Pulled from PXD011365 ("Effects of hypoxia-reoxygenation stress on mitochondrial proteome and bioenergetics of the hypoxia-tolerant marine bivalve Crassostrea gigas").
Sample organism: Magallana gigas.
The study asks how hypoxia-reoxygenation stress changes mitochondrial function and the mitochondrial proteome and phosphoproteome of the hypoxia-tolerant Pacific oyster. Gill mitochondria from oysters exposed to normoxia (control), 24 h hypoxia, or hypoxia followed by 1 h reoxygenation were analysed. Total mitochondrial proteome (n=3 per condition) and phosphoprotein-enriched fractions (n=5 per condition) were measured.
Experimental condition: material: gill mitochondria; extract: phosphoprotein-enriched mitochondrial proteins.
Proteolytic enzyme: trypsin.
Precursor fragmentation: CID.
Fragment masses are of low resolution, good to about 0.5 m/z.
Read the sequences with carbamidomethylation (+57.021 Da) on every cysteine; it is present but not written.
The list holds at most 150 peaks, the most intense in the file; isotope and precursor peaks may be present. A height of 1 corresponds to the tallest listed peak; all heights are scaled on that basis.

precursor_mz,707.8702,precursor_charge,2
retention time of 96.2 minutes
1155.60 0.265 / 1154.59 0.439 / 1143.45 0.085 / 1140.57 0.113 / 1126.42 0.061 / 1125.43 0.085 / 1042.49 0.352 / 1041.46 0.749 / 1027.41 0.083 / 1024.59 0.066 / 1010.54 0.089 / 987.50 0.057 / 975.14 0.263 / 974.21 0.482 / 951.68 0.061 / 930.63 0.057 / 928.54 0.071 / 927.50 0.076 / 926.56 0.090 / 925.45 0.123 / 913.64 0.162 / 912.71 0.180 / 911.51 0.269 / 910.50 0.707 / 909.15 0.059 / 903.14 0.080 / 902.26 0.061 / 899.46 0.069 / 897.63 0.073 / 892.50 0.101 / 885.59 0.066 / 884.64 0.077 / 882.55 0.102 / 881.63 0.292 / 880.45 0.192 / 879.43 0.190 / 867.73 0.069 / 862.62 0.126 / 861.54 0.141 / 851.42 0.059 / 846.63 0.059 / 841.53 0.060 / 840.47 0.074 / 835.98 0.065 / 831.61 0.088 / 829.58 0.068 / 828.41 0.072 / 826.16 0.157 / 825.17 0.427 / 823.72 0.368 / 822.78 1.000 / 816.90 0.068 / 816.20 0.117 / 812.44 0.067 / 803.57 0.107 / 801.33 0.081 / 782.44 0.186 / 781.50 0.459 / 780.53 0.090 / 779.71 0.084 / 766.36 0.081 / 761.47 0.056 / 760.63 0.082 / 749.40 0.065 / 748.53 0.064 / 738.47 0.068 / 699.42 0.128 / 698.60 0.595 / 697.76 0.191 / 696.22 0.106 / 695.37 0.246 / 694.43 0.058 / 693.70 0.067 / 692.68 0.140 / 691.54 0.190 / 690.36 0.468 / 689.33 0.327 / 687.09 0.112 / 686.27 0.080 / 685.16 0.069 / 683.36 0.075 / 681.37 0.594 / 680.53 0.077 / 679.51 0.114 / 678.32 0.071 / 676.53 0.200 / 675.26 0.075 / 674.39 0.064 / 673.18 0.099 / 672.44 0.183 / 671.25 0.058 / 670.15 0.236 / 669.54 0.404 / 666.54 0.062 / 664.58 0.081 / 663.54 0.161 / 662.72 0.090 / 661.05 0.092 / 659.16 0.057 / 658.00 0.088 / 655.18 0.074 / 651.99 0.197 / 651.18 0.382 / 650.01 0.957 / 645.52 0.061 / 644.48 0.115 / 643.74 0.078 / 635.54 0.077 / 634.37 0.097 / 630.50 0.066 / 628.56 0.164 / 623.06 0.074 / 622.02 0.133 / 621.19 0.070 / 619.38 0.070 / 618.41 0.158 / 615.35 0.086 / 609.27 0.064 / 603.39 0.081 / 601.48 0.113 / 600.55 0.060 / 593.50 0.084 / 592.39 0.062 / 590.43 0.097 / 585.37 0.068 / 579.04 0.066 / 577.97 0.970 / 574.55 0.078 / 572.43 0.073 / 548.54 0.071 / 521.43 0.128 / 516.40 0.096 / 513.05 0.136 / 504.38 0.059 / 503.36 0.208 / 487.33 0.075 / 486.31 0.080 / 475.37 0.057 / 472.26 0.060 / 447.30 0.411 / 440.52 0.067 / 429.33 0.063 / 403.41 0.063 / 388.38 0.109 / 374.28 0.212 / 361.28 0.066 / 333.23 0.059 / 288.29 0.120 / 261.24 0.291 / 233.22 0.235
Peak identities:
y3: 388.38
y4: 503.36
y5: 618.41
y6: 781.50
y7: 910.50
y8: 1041.46
y8 2+: 521.43
y9: 1154.59
y9 2+: 577.97
b2: 261.24
b3: 374.28
b5: 634.37
b8: 1027.41
b9: 1140.57
y4-NH3: 486.31
y7-H2O: 892.50
a2: 233.22
precursor-H2O 2+: 698.60
y4 M+1: 504.38
y5 M+1: 619.38
y6 M+1: 782.44
y7 M+1: 911.51
y8 M+1: 1042.49
y9 M+1: 1155.60
Interpretation: LFLMEYDDIKK (99%)
Modified residues: none
Bond coverage: 8 of 10
Observed mass: 1413.726 Da
Order not shown by the fragments: L1-F2